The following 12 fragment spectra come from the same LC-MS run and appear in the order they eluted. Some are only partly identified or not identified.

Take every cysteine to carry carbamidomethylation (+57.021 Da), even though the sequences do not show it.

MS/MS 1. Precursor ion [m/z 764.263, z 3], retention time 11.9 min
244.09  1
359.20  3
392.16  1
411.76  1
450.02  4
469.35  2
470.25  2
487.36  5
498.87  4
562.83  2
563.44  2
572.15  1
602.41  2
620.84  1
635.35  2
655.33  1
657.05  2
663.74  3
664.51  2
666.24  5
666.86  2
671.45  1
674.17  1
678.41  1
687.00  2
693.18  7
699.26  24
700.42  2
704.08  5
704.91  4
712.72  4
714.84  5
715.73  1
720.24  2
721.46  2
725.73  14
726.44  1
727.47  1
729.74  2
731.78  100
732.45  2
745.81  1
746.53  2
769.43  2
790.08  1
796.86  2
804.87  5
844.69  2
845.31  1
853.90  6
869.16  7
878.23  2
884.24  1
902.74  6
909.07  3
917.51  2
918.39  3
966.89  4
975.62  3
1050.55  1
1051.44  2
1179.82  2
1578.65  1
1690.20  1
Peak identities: y3 at 359.20; b8-H3PO4++ at 450.02; y4-NH3 at 470.25; y4 at 487.36; b8++ at 498.87; b9++ at 563.44; b11++ at 704.08; b12-H3PO4++ at 712.72; p-H3PO4+++ at 731.78; y6 at 769.43; y13-H2O++ at 804.87; b14-H3PO4++ at 853.90; b14++ at 902.74
Proposed peptides:
#1 RS[+79.9663]GRQESDEDS[+79.9663]DS[+79.9663]DQPSR, very likely, 85%
#2 RSGRQES[+79.9663]DEDS[+79.9663]DS[+79.9663]DQPSR, long shot, 10%
The peaks do not settle the modification site.
PTMs: phosphorylation on S2, phosphorylation on S11 and phosphorylation on S13
Order taken from the database: R1-D8, D10-S11, S13-D14, P16-R18

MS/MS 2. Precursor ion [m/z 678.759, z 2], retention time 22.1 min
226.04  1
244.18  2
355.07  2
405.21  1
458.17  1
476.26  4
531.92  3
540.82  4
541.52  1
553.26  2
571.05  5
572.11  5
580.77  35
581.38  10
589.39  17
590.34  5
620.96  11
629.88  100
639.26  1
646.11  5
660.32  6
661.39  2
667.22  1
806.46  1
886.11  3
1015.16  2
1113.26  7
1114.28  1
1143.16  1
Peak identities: y2 at 244.18; p-H3PO4++ at 629.88; b7-H3PO4 at 886.11; b8-H3PO4 at 1015.16; b8 at 1113.26; b8 13C at 1114.28
Proposed peptides:
#1 RGS[+79.9663]RS[+79.9663]S[+79.9663]IEPK, toss-up, 40%

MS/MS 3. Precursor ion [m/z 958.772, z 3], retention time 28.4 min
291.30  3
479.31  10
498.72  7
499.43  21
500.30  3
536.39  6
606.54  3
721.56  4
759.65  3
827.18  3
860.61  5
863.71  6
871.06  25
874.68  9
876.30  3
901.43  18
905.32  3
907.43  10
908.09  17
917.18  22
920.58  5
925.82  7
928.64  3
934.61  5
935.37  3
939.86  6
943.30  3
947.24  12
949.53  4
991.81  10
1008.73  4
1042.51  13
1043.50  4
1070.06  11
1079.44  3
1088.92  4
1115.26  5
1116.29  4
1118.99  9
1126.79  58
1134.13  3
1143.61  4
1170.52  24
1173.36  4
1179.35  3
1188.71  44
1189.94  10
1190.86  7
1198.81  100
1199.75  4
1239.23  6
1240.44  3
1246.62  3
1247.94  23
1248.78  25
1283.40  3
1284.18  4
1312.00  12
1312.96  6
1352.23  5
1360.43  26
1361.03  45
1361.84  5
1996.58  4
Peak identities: b4-H2O at 291.30; b6 at 479.31; y5 at 499.43; y5 13C at 500.30; b7 at 536.39; y15++ at 721.56; y18++ at 871.06; b11-H2O at 874.68; y30+++ at 907.43; b21-H2O++ at 908.09; b21++ at 917.18; y21++ at 991.81; y11 at 1042.51; y11 13C at 1043.50; y23++ at 1070.06; y24++ at 1126.79; b27++ at 1188.71; y26++ at 1198.81; y27-H2O++ at 1239.23; y27++ or b15 at 1247.94; y29++ at 1312.00; y30++ at 1361.03
Proposed peptides:
#1 GPPGAVGSP[+15.9949]GVNGAP[+15.9949]GEAGRDGNP[+15.9949]GSDGPP[+15.9949]GR, long shot, 35%

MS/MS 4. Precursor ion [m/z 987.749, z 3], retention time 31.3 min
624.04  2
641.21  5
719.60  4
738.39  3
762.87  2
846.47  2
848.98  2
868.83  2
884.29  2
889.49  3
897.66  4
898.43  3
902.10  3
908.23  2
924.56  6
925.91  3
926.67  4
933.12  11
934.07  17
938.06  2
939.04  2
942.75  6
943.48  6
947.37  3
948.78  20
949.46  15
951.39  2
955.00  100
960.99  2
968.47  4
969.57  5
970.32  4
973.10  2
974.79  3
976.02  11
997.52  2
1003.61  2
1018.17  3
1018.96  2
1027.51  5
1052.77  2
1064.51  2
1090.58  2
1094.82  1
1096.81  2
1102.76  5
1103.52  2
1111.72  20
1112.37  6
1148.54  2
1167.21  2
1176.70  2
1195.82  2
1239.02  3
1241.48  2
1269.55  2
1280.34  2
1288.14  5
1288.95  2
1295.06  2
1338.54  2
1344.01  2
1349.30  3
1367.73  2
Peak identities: b14-H3PO4++ at 719.60; b15-H3PO4++ at 762.87; y17++ at 846.47; b18++ at 933.12; p-H3PO4+++ at 955.00; y20++ at 1027.51; y22++ at 1111.72; y25-H3PO4++ at 1239.02; b12 at 1269.55; y25++ at 1288.14
Proposed peptides:
#1 AGEKGES[+79.9663]PACSDHESGNAVASTSTAGFQK selected as M+1, likely, 70%
#2 AGEKGES[+79.9663]PACSDHESGN[+0.9840]AVASTSTAGFQK, long shot, 25%
A deamidated peptide is hard to tell from a heavier isotope of the unmodified one.

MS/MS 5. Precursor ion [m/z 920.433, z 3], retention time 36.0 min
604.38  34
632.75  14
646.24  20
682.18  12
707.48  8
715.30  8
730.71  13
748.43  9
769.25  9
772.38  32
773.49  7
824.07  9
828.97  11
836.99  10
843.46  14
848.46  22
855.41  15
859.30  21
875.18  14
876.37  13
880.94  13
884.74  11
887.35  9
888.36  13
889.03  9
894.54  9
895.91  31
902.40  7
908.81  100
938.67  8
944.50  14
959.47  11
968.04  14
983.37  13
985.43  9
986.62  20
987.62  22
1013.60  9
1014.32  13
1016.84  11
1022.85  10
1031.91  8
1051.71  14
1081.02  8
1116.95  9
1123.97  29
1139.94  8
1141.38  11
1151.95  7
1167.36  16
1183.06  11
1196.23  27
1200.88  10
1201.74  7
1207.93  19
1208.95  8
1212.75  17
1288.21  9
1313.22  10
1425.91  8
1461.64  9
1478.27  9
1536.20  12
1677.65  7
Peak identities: y13++ at 604.38; y7 at 715.30; b16++ at 748.43; y8 at 772.38; y8 13C at 773.49; y9 at 843.46; b20++ at 902.40; y20++ at 908.81; b11-NH3 at 983.37; y11 at 1013.60; y22++ at 1051.71; y24++ at 1123.97; y25++ at 1167.36
Proposed peptides:
#1 QGPSGSSGERGPP[+15.9949]GPMGPPGLAGPP[+15.9949]GESGR, long shot, 25%
#2 QGPSGSSGERGP[+15.9949]PGPMGPPGLAGPP[+15.9949]GESGR, long shot, 5%
The peaks do not settle the modification site.

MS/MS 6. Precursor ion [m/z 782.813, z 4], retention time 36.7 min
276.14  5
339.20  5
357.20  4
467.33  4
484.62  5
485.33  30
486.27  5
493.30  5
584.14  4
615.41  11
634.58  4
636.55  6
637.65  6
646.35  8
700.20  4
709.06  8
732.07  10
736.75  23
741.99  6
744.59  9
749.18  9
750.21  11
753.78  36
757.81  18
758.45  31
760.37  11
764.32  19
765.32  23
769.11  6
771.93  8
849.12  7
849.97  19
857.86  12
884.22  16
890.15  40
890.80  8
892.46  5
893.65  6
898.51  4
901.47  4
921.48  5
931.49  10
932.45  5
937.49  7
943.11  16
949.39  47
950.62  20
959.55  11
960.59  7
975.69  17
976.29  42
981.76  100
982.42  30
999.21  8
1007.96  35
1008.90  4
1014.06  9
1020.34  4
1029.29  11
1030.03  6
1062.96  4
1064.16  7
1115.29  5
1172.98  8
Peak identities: y5++ at 357.20; b9++ at 493.30; y5-H3PO4 at 615.41; b13++ at 736.75; p-H3PO4++++ at 758.45; b7-H2O at 765.32; y21+++ at 857.86; y22+++ at 890.15; b8 at 898.51; y15-H3PO4++ at 901.47; b16++ at 921.48; y24-H3PO4+++ at 949.39; y24+++ at 981.76; y16++ at 1007.96; b19-H3PO4++ at 1030.03; y18++ at 1115.29; y19++ at 1172.98
Proposed peptides:
#1 ALFKPPEDSQDDES[+79.9663]DSDAEEEQTT[+79.9663]KR selected as M+1, long shot, 30%
#2 ALFKPPEDSQDDES[+79.9663]DSDAEEEQT[+79.9663]TKR selected as M+1, long shot, 25%
#3 ALFKPPEDSQDDESDS[+79.9663]DAEEEQTT[+79.9663]KR selected as M+1, long shot, 20%
#4 ALFKPPEDSQDDESDS[+79.9663]DAEEEQT[+79.9663]TKR selected as M+1, long shot, 20%
The peaks do not settle the modification site.

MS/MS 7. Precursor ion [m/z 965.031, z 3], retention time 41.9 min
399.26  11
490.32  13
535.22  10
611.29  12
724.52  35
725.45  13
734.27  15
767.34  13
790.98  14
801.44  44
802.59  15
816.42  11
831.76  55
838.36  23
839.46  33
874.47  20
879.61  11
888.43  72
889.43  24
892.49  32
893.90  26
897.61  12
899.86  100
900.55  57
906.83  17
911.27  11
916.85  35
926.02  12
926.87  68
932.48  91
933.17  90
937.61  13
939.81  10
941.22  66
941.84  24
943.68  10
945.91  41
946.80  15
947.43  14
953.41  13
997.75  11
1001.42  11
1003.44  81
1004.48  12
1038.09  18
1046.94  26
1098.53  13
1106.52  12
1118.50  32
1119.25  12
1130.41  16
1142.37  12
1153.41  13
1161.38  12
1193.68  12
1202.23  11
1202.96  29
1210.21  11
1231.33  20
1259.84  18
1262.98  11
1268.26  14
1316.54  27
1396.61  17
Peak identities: b3 at 399.26; y4 at 490.32; b5 at 611.29; b11++ at 767.34; y7 at 801.44; y7 13C at 802.59; b12++ at 831.76; b13-H3PO4++ at 839.46; y8 at 888.43; y8 13C at 889.43; p-H3PO4+++ at 932.48; b14++ at 945.91; b16-H3PO4++ at 997.75; y9 at 1003.44; y9 13C at 1004.48; b16++ at 1046.94; y10 at 1118.50; y18++ at 1142.37; b20-H3PO4++ at 1210.21; y21-H3PO4++ at 1262.98; b21++ at 1316.54
Proposed peptides:
#1 NRKPDYS[+79.9663]S[+79.9663]S[+79.9663]EEELDDSPDVLDSR, toss-up, 60%
#2 NRKPDY[+79.9663]SS[+79.9663]S[+79.9663]EEELDDSPDVLDSR, long shot, 10%
#3 NRKPDY[+79.9663]S[+79.9663]SS[+79.9663]EEELDDSPDVLDSR, long shot, 10%
#4 NRKPDY[+79.9663]S[+79.9663]S[+79.9663]SEEELDDSPDVLDSR, long shot, 10%
The peaks do not settle the modification site.

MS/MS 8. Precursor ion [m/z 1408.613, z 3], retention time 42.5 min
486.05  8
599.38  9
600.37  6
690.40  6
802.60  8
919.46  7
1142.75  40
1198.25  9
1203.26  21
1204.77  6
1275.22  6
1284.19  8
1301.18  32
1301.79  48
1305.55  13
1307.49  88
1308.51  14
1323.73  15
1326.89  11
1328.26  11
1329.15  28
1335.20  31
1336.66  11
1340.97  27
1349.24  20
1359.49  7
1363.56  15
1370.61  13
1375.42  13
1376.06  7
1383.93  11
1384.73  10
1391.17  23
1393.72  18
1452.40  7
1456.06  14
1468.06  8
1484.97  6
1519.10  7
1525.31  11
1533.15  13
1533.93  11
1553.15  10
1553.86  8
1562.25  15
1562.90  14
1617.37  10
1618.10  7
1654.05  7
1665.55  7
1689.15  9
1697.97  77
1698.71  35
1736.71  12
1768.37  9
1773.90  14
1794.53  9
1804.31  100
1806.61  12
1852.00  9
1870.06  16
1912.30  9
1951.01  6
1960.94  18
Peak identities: b6-NH3 at 599.38; y21++ at 1142.75; y36+++ at 1275.22; y37-H2O+++ at 1301.79; y37+++ at 1307.49; b26++ at 1326.89; y24++ at 1336.66; y39+++ at 1370.61; b28++ at 1456.06; y27++ at 1484.97; y29-H2O++ at 1553.15; y29++ at 1562.25; y30-H2O++ at 1617.37; y32++ at 1697.97; y15 at 1698.71; y34++ at 1804.31; b36++ at 1870.06; y36++ at 1912.30; y37++ at 1960.94
Proposed peptides:
#1 NSTPSEPDSGQGPPAEEEEGEEEAAKEEAEAQ[+0.9840]GVRDHESL selected as M+1, likely, 80%

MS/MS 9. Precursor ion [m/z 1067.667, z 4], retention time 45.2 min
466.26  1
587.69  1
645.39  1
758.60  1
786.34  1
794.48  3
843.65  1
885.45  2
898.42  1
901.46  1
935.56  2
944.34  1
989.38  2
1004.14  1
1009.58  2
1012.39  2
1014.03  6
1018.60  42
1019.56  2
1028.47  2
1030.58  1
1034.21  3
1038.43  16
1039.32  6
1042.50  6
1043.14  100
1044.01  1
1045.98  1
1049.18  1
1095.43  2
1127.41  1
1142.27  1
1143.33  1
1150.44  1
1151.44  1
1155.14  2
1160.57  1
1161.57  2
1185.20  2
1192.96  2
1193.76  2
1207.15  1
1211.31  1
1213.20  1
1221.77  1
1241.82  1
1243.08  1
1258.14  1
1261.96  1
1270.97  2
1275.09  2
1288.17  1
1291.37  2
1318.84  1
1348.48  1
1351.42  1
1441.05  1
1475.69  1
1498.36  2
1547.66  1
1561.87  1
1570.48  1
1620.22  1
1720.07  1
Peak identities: y14-H3PO4++ at 794.48; p-H3PO4++++ at 1043.14; y19-H2O++ at 1192.96
Proposed peptides:
#1 SQMLMGHLEDQDEVLHCQFS[+79.9663]DNS[+79.9663]DDEDSEGQEKPR selected as M+2, likely, 75%
#2 S[+79.9663]QMLMGHLEDQDEVLHCQFSDNS[+79.9663]DDEDSEGQEKPR selected as M+2, long shot, 10%
#3 SQMLMGHLEDQDEVLHCQFS[+79.9663]DNSDDEDS[+79.9663]EGQEKPR selected as M+2, long shot, 5%
The peaks do not settle the modification site.

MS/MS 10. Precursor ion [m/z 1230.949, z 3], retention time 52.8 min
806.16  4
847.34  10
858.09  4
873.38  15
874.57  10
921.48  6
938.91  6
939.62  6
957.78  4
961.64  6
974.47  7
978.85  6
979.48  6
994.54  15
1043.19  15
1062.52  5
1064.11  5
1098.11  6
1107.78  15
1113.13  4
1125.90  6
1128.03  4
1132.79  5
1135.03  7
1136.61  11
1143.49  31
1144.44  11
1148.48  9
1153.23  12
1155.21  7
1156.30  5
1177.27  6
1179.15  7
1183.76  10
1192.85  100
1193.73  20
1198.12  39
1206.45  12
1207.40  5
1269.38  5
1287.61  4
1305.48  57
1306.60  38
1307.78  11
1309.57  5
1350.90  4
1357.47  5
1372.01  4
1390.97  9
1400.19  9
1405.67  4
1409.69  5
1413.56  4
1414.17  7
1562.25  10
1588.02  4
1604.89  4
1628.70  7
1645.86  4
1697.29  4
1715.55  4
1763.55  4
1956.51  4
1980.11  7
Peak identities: y8 at 873.38; y8 13C at 874.57; y9 at 974.47; b18++ at 1043.19; b19++ at 1107.78; y21++ at 1132.79; b21-H3PO4++ or b10-H2O at 1143.49; b21-H2O++ at 1183.76; b21++ or y32+++ at 1192.85; p-H3PO4+++ at 1198.12; y12-H2O at 1287.61; y12 at 1305.48; y12 13C at 1306.60; b24-H3PO4++ at 1309.57; b28-NH3++ or b28-H2O++ at 1562.25; y15 at 1604.89
Proposed peptides:
#1 LKEQLNHNPSPS[+79.9663]SVVFVQEGLPFSTPQVDSSIK selected as M+2, long shot, 15%
#2 LKEQLNHNPSPSS[+79.9663]VVFVQEGLPFSTPQVDSSIK selected as M+2, long shot, 15%
#3 LKEQLNHN[+0.9840]PS[+79.9663]PSSVVFVQEGLPFSTPQVDSSIK selected as M+1, long shot, 15%
#4 LKEQLNHNPS[+79.9663]PSSVVFVQ[+0.9840]EGLPFSTPQVDSSIK selected as M+1, long shot, 15%

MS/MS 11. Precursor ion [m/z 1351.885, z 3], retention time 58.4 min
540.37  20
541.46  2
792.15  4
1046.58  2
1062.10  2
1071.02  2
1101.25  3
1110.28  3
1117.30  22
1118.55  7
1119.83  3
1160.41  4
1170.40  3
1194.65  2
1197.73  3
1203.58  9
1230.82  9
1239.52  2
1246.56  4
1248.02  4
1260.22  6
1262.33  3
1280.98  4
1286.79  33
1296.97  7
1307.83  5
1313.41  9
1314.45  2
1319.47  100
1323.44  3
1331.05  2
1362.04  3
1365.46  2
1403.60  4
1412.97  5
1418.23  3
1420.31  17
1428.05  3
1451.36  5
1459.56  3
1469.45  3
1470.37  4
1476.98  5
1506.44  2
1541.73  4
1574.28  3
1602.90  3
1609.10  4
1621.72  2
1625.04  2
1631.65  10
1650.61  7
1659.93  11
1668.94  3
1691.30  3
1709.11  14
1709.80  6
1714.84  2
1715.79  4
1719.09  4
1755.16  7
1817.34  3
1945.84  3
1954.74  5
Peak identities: y5 at 540.37; y5 13C at 541.46; y10 at 1117.30; y31-H2O+++ at 1203.58; y11 at 1230.82; y22++ at 1262.33; p-H3PO4+++ at 1319.47; b24-H3PO4++ at 1420.31; b26++ at 1574.28; y14 at 1621.72; b27++ at 1631.65; b29-H3PO4++ at 1709.11
Proposed peptides:
#1 FT[+79.9663]VDLDSDEDFS[+79.9663]GLDEKDEDEDFLPLDAT[+79.9663]PPKAK, long shot, 35%
#2 FT[+79.9663]VDLDS[+79.9663]DEDFSGLDEKDEDEDFLPLDAT[+79.9663]PPKAK, long shot, 25%
#3 FTVDLDS[+79.9663]DEDFS[+79.9663]GLDEKDEDEDFLPLDAT[+79.9663]PPKAK, long shot, 15%
The peaks do not settle the modification site.

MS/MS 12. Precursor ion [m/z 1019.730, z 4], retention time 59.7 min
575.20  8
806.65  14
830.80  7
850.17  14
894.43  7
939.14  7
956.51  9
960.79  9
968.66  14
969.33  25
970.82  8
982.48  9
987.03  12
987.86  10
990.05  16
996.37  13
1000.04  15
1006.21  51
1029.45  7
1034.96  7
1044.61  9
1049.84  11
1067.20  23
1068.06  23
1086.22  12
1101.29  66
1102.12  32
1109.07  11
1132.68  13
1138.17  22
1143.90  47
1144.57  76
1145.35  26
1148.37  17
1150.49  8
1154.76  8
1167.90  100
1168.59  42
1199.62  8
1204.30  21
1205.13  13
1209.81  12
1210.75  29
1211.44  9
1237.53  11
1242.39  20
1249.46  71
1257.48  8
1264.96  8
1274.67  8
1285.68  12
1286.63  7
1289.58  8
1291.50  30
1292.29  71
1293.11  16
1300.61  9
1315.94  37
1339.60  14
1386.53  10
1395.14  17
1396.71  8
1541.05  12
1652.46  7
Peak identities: b5 at 575.20; y20+++ at 806.65; y13++ at 830.80; y25+++ at 1006.21; y29+++ at 1143.90; y30+++ at 1167.90; b22-H2O++ at 1199.62; y10 at 1289.58; y23++ at 1395.14
Proposed peptides:
#1 MAEDQAETIANLIEECGGLEKIEQLQNHENEDIYK selected as M+1, long shot, 25%
#2 MAEDQAETIANLIEECGGLEKIEQLQNHEN[+0.9840]EDIYK, long shot, 20%
#3 MAEDQAETIANLIEECGGLEKIEQLQN[+0.9840]HENEDIYK, long shot, 20%
#4 MAEDQAETIANLIEECGGLEKIEQ[+0.9840]LQNHENEDIYK, long shot, 10%
A deamidated peptide is hard to tell from a heavier isotope of the unmodified one.

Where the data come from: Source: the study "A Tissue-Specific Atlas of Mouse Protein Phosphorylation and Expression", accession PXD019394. Taxonomy: Mus musculus. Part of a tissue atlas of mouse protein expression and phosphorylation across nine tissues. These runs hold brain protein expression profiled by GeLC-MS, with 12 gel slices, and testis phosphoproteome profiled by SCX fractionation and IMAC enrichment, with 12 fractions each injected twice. Sample details: run type: fraction series; material: testis; extract: phosphopeptides, SCX-IMAC enrichment; fraction: 11. Digested with trypsin. Acquisition details: instrument LTQ Orbitrap, fragmentation CID. Fragment masses are of low resolution, good to about 0.5 m/z.